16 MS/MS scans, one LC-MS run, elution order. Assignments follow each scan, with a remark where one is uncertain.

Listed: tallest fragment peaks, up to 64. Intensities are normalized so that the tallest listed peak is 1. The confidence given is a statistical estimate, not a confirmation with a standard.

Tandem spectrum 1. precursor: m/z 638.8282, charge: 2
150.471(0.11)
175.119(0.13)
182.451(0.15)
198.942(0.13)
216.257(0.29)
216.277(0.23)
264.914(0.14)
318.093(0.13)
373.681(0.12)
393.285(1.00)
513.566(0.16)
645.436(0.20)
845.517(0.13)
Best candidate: SDDNAETLKKR (strong)
Formula: C51H89N17O21
Calculated mass: 1275.6419 Da
Precursor error: -0.0 ppm
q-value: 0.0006
Order not fixed by the main ion series: S1-D3, A5-E6, T7-K10
Peak labels: 175.119 [y_1], 318.093 [b_3], 645.436 [y_5], 845.517 [y_7]

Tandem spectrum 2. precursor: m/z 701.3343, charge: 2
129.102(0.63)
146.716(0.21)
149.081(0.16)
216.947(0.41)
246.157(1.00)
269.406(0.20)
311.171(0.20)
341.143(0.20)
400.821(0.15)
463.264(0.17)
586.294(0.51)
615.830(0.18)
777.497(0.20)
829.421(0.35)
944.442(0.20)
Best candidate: KAEEDSGVPQDAR (strong)
Formula: C56H92N18O24
Calculated mass: 1400.6532 Da
Precursor error: +0.6 ppm
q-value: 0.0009
Order not fixed by the main ion series: K1-E4, S6-V8, P9-D11, A12-R13
Peak labels: 246.157 [y_2], 311.171 [b_3-H2O], 341.143 [internal PQD], 586.294 [y_5], 829.421 [y_8], 944.442 [y_9]

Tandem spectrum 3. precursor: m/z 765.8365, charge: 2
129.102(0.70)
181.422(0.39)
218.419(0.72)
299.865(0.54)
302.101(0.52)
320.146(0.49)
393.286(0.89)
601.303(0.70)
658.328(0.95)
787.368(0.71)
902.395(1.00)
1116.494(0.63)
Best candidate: LDGEDVDEGPSNQR (strong)
Formula: C60H95N19O28
Calculated mass: 1529.6594 Da
Precursor error: -0.6 ppm
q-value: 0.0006
Order not fixed by the main ion series: L1-E4, D5-V6, P10-R14
Peak labels: 601.303 [y_5], 658.328 [y_6], 787.368 [y_7], 902.395 [y_8], 1116.494 [y_10]

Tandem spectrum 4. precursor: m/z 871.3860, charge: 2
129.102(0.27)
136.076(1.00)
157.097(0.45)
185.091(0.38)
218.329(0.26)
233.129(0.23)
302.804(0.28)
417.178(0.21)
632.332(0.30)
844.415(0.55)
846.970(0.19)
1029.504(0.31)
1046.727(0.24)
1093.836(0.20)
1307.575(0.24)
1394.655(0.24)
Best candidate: SPYSYDANPDEEKAR (strong)
Formula: C74H108N20O29
Calculated mass: 1740.7591 Da
Precursor error: -1.0 ppm
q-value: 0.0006
Order not fixed by the main ion series: S1-P2, Y3-S4, Y5-D6, A7-N8, P9-D10, E11-R15
Peak labels: 136.076 [immonium Y], 157.097 [a_2], 185.091 [b_2], 417.178 [b_4-H2O], 632.332 [y_5], 844.415 [y_7], 1029.504 [y_9], 1307.575 [y_11]

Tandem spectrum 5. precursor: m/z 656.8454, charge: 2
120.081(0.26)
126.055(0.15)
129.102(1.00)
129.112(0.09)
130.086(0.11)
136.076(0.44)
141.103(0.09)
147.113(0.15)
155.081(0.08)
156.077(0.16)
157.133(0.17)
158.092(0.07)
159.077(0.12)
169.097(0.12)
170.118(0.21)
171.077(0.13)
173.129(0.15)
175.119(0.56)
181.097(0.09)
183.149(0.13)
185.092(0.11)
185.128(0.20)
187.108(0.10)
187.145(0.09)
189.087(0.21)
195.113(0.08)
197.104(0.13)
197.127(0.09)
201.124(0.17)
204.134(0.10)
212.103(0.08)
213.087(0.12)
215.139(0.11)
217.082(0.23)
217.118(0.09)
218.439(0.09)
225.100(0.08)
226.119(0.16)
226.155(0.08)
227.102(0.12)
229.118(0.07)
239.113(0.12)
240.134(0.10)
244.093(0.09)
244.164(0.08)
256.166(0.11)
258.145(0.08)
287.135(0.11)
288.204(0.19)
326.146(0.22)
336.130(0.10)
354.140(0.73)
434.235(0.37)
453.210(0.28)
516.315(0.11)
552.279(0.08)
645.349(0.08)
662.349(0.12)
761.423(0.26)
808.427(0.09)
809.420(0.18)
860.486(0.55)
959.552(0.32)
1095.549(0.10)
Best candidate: (ac)-SSHVVVLDSTAR (very strong)
Formula: C55H93N17O20
Calculated mass: 1311.6783 Da
Precursor error: -1.5 ppm
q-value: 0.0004
Order not fixed by the main ion series: S1-S2, L7-D8, S9-A11
Peak labels: 129.112 [immonium R], 158.092 [y_1-NH3], 175.119 [y_1], 189.087 [a_2], 217.082 [b_2], 326.146 [a_3], 336.130 [b_3-H2O], 354.140 [b_3], 434.235 [y_4], 453.210 [b_4], 552.279 [b_5], 662.349 [y_6], 761.423 [y_7], 860.486 [y_8], 959.552 [y_9]

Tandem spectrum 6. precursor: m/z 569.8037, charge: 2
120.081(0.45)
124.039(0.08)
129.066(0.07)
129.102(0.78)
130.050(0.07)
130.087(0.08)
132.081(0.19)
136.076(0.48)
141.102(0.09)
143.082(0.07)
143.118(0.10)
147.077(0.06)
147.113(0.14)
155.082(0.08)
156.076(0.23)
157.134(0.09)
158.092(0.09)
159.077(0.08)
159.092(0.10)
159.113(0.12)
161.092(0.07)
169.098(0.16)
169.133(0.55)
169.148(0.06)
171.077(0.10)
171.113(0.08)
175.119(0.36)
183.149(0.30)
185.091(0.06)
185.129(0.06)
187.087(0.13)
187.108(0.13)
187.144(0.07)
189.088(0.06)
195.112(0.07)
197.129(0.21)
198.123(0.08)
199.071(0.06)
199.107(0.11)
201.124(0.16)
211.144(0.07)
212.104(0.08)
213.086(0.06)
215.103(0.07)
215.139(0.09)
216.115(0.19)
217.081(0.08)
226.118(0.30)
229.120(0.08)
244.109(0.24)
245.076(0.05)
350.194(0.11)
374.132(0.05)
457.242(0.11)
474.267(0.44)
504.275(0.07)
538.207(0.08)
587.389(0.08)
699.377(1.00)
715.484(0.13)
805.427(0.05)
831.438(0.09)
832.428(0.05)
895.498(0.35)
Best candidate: GWPVPQPTTR (strong)
Formula: C52H79N15O14
Calculated mass: 1137.5931 Da
Precursor error: -0.2 ppm
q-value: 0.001
Order not fixed by the main ion series: G1-W2, P3-V4, P5-Q6, P7-T9
Peak labels: 158.092 [y_1-NH3], 159.092 [immonium W], 175.119 [y_1], 216.115 [a_2], 244.109 [b_2], 350.194 [y_6++], 457.242 [y_4-NH3], 474.267 [y_4], 699.377 [y_6], 895.498 [y_8]

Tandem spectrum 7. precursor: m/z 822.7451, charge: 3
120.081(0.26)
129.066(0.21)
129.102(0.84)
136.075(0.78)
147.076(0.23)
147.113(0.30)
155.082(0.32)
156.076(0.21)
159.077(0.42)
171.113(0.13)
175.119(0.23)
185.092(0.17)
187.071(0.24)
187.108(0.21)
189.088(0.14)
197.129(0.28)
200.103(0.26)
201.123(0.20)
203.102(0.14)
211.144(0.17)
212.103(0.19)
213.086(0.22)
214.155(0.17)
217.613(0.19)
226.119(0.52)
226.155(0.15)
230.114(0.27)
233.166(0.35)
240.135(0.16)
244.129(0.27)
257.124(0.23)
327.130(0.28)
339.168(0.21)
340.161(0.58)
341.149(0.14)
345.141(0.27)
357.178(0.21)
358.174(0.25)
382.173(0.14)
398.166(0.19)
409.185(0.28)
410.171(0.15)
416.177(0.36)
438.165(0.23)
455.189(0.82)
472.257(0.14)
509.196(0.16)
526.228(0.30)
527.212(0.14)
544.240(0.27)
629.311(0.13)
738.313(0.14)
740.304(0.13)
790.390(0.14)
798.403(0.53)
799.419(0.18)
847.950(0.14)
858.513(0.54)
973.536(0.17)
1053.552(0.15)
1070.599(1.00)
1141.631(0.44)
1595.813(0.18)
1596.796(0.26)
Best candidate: ADTGAQIDVPGANDAPDASGRVQIK (strong)
Formula: C102H168N32O39
Calculated mass: 2465.2146 Da
Precursor error: -0.5 ppm
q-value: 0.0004
Order not fixed by the main ion series: A1-D2, T3-G4, I7-D8, P10-D14, A18-I24
Peak labels: 129.102 [y_1-H2O], 147.113 [y_1], 159.077 [a_2], 187.071 [b_2], 212.103 [internal TGA-H2O], 226.119 [internal PGA], 230.114 [internal TGA], 257.124 [internal GAQ], 327.130 [b_4-H2O], 340.161 [internal PGAN], 345.141 [b_4], 357.178 [internal QID], 358.174 [internal TGAQ], 398.166 [b_5-H2O], 416.177 [b_5], 455.189 [internal PGAND], 526.228 [b_6-H2O], 527.212 [b_6-NH3], 544.240 [b_6], 798.403 [y_16++], 847.950 [y_17++], 858.513 [y_8], 973.536 [y_9], 1053.552 [y_10-NH3], 1070.599 [y_10], 1141.631 [y_11], 1595.813 [y_16]

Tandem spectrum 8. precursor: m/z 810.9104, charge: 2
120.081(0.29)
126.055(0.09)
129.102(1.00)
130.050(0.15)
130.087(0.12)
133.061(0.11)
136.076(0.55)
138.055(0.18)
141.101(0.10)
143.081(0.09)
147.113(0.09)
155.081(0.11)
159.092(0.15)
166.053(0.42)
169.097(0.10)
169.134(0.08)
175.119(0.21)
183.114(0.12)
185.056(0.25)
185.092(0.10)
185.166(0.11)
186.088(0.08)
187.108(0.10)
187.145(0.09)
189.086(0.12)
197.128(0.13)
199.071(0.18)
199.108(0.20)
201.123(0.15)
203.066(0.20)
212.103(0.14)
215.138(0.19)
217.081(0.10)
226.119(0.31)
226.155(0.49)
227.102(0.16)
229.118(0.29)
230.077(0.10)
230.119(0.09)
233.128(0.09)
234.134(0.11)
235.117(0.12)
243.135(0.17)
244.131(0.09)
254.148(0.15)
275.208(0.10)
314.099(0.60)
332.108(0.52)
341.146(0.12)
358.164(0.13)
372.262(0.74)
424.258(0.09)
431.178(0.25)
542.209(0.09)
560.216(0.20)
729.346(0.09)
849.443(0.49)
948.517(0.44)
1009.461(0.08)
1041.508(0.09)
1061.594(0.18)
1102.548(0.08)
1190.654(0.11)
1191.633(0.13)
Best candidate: DSEVEIVGGSFEPKK (very strong)
Formula: C71H113N17O26
Calculated mass: 1619.8043 Da
Precursor error: +1.2 ppm
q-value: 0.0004
Order not fixed by the main ion series: D1-S2, G8-E12
Peak labels: 120.081 [immonium F], 129.102 [y_1-H2O], 130.087 [y_1-NH3], 147.113 [y_1], 185.056 [b_2-H2O], 203.066 [b_2], 275.208 [y_2], 314.099 [b_3-H2O], 332.108 [b_3], 372.262 [y_3], 431.178 [b_4], 542.209 [b_5-H2O], 560.216 [b_5], 729.346 [b_14-NH3++], 849.443 [y_8], 948.517 [y_9], 1061.594 [y_10], 1190.654 [y_11]

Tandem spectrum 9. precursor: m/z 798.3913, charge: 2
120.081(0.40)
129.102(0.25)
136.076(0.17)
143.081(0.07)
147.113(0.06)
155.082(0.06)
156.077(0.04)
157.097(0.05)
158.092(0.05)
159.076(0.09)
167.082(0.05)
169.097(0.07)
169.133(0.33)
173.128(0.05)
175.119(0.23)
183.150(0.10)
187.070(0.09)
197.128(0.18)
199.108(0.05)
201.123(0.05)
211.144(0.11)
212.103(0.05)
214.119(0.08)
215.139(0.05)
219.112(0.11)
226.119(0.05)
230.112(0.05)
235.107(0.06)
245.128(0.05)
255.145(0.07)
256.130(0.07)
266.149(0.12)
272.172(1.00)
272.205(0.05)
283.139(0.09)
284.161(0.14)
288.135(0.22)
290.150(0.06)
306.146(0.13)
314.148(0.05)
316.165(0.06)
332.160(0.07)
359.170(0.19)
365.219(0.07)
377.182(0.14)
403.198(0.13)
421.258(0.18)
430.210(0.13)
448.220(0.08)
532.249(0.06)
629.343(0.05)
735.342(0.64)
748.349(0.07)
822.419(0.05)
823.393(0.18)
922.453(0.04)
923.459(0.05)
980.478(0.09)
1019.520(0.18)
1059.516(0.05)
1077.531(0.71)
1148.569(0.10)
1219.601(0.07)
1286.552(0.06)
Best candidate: ASFAAAPGTSAQDFVR (very strong)
Formula: C70H106N20O23
Calculated mass: 1594.7740 Da
Precursor error: -3.7 ppm
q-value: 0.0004
Order not fixed by the main ion series: A1-S2, S10-D13, F14-V15
Peak labels: 120.081 [immonium F], 158.092 [y_1-NH3], 159.076 [b_2], 175.119 [y_1], 214.119 [internal AAA], 226.119 [internal APG], 256.130 [internal PGT], 288.135 [b_3-H2O], 290.150 [internal FAA], 306.146 [b_3], 359.170 [b_4-H2O], 377.182 [b_4], 421.258 [y_3], 430.210 [b_5-H2O], 448.220 [b_5], 822.419 [y_7], 923.459 [y_8], 980.478 [y_9], 1059.516 [y_10-H2O], 1077.531 [y_10], 1148.569 [y_11], 1219.601 [y_12]

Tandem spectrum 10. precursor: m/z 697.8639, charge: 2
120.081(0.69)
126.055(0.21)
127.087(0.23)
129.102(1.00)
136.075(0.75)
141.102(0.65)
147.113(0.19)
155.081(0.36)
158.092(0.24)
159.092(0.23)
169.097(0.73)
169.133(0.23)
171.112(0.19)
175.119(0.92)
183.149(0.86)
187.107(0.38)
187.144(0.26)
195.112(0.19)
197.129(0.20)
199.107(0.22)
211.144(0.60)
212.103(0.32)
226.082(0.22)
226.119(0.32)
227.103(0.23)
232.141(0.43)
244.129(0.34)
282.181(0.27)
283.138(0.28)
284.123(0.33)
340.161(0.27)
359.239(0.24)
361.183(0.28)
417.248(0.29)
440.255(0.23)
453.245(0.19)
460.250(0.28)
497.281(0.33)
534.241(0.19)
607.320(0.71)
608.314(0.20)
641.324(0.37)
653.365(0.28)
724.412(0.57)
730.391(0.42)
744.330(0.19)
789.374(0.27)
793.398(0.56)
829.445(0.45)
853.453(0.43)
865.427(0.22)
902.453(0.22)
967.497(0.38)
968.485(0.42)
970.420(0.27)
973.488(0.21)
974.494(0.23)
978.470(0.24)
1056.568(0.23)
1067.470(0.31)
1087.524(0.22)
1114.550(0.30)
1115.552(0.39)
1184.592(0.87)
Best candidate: IPPNALEQDLER (very strong)
Formula: C60H99N17O21
Calculated mass: 1393.7201 Da
Precursor error: -4.9 ppm
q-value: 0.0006
Order not fixed by the main ion series: E7-D9, L10-E11
Peak labels: 158.092 [y_1-NH3], 175.119 [y_1], 183.149 [a_2], 211.144 [b_2], 283.138 [internal PNA], 417.248 [y_3], 641.324 [y_11++], 789.374 [y_6], 902.453 [y_7], 973.488 [y_8], 974.494 [y_8 iso1], 978.470 [b_9], 1087.524 [y_9], 1184.592 [y_10]
Probably mixed in: APLFNEAGVGPPAR, charge 2, m/z 698.37; its peaks: 169.097 [b_2], 282.181 [b_3], 497.281 [y_5], 724.412 [y_8], 853.453 [y_9], 967.497 [y_10]

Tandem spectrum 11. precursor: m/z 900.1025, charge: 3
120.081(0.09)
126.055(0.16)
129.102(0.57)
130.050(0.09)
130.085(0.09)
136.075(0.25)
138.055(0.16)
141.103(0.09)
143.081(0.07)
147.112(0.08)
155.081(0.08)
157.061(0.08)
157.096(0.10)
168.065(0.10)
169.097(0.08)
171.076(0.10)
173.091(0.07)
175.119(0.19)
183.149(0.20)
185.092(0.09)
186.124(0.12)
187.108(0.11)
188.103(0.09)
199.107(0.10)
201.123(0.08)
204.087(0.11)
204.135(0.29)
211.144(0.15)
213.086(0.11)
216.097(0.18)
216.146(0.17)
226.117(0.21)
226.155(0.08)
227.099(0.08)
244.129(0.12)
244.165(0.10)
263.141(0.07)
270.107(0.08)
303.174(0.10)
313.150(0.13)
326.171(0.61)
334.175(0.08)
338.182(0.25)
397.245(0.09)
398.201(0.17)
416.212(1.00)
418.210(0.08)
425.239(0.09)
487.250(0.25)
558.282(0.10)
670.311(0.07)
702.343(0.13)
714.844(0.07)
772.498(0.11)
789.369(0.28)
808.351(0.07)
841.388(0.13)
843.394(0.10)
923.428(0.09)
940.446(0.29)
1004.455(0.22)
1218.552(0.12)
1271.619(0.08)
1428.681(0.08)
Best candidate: GVSSPPPTNYGNVPLDVSQSGSAAPDGK (strong)
Formula: C115H180N32O43
Calculated mass: 2697.2882 Da
Precursor error: -0.9 ppm
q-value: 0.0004
Order not fixed by the main ion series: G1-V2, S4-V13, P14-L15, D16-V17, S18-Q19, G21-S22, P25-D26
Peak labels: 129.102 [a_2], 130.085 [y_1-NH3], 136.075 [immonium Y], 141.103 [internal AP-CO], 143.081 [internal AA], 147.112 [y_1], 157.096 [b_2], 169.097 [internal AP], 183.149 [internal PL-CO], 185.092 [internal SP], 186.124 [y_2-H2O], 187.108 [y_2-NH3], 188.103 [internal TN-CO], 199.107 [internal PT], 204.135 [y_2], 211.144 [internal PL], 213.086 [internal PD], 216.097 [internal TN], 226.117 [b_3-H2O], 244.129 [b_3], 270.107 [internal PDG], 313.150 [b_4-H2O], 326.171 [internal PLD], 398.201 [y_4-H2O], 416.212 [y_4], 425.239 [internal VPLD], 487.250 [y_5], 558.282 [y_6], 702.343 [y_8], 714.844 [y_15++], 789.369 [y_9], 1004.455 [y_11], 1218.552 [y_13], 1271.619 [y_26++], 1428.681 [y_15]

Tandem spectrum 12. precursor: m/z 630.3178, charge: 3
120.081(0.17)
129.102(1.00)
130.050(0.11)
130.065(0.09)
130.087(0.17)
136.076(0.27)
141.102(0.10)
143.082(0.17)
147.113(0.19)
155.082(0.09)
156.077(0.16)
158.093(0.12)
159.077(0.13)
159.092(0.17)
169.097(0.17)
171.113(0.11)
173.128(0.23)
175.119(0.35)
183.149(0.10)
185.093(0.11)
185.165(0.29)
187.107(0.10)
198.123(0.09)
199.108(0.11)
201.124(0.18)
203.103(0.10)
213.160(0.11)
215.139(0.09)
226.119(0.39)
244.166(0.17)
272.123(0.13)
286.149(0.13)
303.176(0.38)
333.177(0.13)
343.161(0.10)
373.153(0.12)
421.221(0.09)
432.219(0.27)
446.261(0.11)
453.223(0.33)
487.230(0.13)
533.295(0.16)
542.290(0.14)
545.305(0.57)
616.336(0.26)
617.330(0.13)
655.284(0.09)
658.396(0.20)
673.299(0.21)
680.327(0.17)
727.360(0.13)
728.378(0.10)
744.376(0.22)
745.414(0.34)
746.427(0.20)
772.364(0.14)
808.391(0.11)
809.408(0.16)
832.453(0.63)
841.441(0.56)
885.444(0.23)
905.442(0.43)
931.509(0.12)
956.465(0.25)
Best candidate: VIKGWDEGVPQM(ox)SLGEK (very strong)
Formula: C83H133N21O27S
Calculated mass: 1887.9400 Da
Precursor error: -4.5 ppm
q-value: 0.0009
Order not fixed by the main ion series: V1-I2, K3-G8, G15-E16
Peak labels: 129.102 [y_1-H2O], 130.087 [y_1-NH3], 147.113 [y_1], 159.092 [immonium W], 185.165 [a_2], 213.160 [b_2], 333.177 [y_3], 421.221 [y_8-CH4SO++], 446.261 [y_4], 453.223 [y_8++], 533.295 [y_5], 680.327 [y_6], 808.391 [y_7], 841.441 [y_8-CH4SO], 885.444 [b_8], 905.442 [y_8]

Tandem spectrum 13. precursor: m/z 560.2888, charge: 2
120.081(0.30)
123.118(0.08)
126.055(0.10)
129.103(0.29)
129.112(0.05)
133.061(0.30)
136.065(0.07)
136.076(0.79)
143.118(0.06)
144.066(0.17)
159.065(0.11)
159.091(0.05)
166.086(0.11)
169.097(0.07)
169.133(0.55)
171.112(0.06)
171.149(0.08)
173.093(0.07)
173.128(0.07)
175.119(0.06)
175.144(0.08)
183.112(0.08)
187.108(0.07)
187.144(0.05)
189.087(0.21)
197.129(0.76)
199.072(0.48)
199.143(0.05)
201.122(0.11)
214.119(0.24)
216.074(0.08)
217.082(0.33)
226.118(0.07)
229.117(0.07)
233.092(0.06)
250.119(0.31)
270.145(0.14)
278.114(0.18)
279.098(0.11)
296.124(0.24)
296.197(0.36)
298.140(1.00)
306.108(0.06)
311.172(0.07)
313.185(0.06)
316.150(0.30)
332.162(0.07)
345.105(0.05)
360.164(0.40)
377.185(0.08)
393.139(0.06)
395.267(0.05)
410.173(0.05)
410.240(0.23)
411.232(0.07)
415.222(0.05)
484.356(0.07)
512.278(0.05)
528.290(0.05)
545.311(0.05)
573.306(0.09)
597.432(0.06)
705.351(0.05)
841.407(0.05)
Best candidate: DTVVPVVNYN (very strong)
Formula: C50H78N12O17
Calculated mass: 1118.5608 Da
Precursor error: +2.0 ppm
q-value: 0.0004
Order not fixed by the main ion series: D1-T2
Peak labels: 133.061 [y_1], 136.076 [immonium Y], 189.087 [a_2], 199.072 [b_2-H2O], 217.082 [b_2], 278.114 [y_2-H2O], 279.098 [y_2-NH3], 296.124 [y_2], 296.197 [internal VVP], 298.140 [b_3-H2O], 313.185 [internal VVN], 316.150 [b_3], 377.185 [internal VNY], 393.139 [y_3-NH3], 395.267 [internal VVPV], 410.173 [y_3], 410.240 [internal PVVN], 415.222 [b_4], 512.278 [b_5], 573.306 [internal PVVNY], 705.351 [y_6]

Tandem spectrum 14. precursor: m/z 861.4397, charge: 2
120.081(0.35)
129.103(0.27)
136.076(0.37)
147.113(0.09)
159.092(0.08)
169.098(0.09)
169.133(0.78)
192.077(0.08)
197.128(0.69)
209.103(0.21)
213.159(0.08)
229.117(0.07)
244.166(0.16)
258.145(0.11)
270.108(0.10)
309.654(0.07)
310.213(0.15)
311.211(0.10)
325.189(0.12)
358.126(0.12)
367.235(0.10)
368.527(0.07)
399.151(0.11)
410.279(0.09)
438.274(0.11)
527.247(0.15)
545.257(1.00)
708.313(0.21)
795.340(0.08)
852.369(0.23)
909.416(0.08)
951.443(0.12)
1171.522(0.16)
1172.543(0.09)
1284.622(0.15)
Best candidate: AGIPVIGYVGSYPGDEK (very strong)
Formula: C79H120N18O25
Calculated mass: 1720.8672 Da
Precursor error: -1.4 ppm
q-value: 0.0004
Order not fixed by the main ion series: A1-V5, G7-Y8, P13-E16
Peak labels: 129.103 [y_1-H2O], 136.076 [immonium Y], 147.113 [y_1], 169.133 [internal PV-CO], 197.128 [internal PV], 213.159 [internal VI], 258.145 [y_2-H2O], 270.108 [internal PGD], 310.213 [internal IPV], 367.235 [internal GIPV], 399.151 [internal PGDE], 410.279 [a_5], 438.274 [b_5], 527.247 [y_5-H2O], 545.257 [y_5], 708.313 [y_6], 795.340 [y_7], 852.369 [y_8], 951.443 [y_9], 1171.522 [y_11], 1284.622 [y_12]

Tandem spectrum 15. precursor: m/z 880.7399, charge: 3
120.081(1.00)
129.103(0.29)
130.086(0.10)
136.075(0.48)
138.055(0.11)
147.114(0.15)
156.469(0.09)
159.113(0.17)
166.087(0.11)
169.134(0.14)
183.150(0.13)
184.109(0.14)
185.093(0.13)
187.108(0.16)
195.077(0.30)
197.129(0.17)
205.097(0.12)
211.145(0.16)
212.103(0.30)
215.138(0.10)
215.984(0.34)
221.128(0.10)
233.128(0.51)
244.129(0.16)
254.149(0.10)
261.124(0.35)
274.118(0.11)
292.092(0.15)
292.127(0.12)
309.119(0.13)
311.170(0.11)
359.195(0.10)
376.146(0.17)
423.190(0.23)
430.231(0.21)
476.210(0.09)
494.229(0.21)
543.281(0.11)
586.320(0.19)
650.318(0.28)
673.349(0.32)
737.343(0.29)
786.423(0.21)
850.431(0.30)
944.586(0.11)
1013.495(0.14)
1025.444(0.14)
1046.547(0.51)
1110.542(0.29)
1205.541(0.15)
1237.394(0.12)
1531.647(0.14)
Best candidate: NPNGGRNWEGFSVDPYLSGVAM(ox)EK (strong)
Formula: C115H170N32O38S
Calculated mass: 2639.2075 Da
Precursor error: -3.6 ppm
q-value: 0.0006
Order not fixed by the main ion series: N1-P2, N3-E9, G10-D14, G19-V20, M22-E23
Peak labels: 120.081 [immonium F], 129.103 [y_1-H2O], 130.086 [y_1-NH3], 136.075 [immonium Y], 147.114 [y_1], 159.113 [internal SV-CO], 184.109 [a_2], 187.108 [internal SV], 195.077 [b_2-NH3], 205.097 [internal GF], 212.103 [b_2], 233.128 [internal PY-CO], 244.129 [internal SGV], 261.124 [internal PY], 274.118 [internal GFS-H2O], 292.127 [internal GFS], 309.119 [b_3-NH3], 376.146 [internal DPY], 423.190 [y_3], 430.231 [y_4-CH4SO], 476.210 [y_4-H2O], 494.229 [y_4], 586.320 [y_6-CH4SO], 650.318 [y_6], 673.349 [y_7-CH4SO], 737.343 [y_7], 850.431 [y_8], 1013.495 [y_9], 1025.444 [b_9], 1046.547 [y_10-CH4SO], 1110.542 [y_10]

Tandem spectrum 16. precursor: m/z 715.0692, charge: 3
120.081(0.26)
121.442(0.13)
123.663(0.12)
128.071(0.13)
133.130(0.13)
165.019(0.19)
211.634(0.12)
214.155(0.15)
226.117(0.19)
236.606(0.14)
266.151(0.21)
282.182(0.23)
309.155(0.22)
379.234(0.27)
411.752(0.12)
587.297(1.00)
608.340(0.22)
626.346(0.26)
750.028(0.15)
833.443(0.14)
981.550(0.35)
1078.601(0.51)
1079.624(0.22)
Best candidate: TGKEPLPQTLPPALIPPSMR (weak)
Peak labels: 226.117 [internal PQ], 266.151 [internal PPA], 282.182 [internal PAL], 379.234 [internal LPPA], 587.297 [y_5], 608.340 [b_6-H2O], 626.346 [b_6], 833.443 [b_8-H2O], 981.550 [y_9], 1078.601 [y_10]

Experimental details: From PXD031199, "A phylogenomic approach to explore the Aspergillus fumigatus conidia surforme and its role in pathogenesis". Experimental condition: material: conidial surface peptides (trypsin shaving); medium: potato dextrose agar. Cleaved with trypsin. The peptides were measured on Q Exactive HF.